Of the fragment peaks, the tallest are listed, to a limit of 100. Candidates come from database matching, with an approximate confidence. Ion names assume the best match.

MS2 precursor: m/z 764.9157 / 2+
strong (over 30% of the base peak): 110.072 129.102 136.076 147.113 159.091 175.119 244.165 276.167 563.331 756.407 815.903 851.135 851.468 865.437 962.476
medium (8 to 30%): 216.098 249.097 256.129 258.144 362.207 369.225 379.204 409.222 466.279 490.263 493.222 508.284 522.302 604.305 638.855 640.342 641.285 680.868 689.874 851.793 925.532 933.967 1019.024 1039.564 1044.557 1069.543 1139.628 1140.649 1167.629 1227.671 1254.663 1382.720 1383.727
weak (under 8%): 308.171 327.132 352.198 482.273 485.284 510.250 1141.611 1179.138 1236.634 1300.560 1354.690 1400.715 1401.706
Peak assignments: 129.102 y1-H2O+, 147.113 y1+, 159.091 immonium W, 216.098 internal GAS, 258.144 y2-NH3+, 362.207 y3+, 490.263 y5+, 522.302 y10++, 604.305 y6+, 756.407 parent-NH3++, 925.532 b8+, 1039.564 b9+, 1139.628 a11+, 1167.629 b11+, 1254.663 b12+, 1382.720 b13+, 1383.727 b13+ isotope
Possible identities:
* ALWDRGLLNGASQK 0.90
Chemical formula: C67H109N21O20; Calculated mass: 1527.8158 Da; Mass error: +0.7 ppm; Explained intensity: 34%; Bonds covered: 6 of 13; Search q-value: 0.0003; Species: Mus musculus; Residues whose order the peaks leave open: A1-D4, R5-L8, G10-A11

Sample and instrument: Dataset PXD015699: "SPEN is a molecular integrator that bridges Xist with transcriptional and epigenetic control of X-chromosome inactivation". Species of origin: Mus musculus. Conditions of this sample: material: nuclear extract; extract: GFP-trap immunoprecipitate. The enzyme used for digestion was trypsin. The instrument in this experiment was Q Exactive HF-X; ions were fragmented by HCD.